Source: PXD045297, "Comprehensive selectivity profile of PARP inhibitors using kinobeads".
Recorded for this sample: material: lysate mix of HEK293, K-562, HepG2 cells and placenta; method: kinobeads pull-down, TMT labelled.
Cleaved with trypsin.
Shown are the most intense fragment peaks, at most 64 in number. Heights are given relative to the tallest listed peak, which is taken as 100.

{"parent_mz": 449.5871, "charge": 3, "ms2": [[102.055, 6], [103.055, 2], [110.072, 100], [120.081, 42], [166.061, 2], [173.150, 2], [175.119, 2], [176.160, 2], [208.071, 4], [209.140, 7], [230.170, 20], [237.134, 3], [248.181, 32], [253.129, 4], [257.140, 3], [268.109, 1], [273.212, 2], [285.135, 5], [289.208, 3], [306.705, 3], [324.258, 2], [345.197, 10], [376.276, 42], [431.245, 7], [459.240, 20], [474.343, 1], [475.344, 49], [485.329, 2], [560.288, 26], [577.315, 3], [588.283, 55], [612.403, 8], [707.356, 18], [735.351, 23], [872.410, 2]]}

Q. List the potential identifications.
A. [TMT6plex]-DNEFHVK[TMT6plex]
Estimated probability: 0.99

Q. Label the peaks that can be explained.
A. Imm-E = 102.055 | Imm-H = 110.072 | Imm-F = 120.081 | internal HV-CO = 209.140 | cleaved tag = 230.170 | internal HV = 237.134 | internal FH-CO = 257.140 | internal FH = 285.135 | y3++ = 306.705 | b1 = 345.197 | y1 = 376.276 | a2 = 431.245 | b2 = 459.240 | y2 = 475.344 | a3 = 560.288 | b3 = 588.283 | y3 = 612.403 | a4 = 707.356 | b4 = 735.351 | b5 = 872.410

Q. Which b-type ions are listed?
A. b1, b2, b3, b4 and b5.

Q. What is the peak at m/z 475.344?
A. m/z 475.344 is assigned as y2, that is, the last 2 residues (VK), charge 1+.

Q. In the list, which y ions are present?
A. y1, y2 and y3.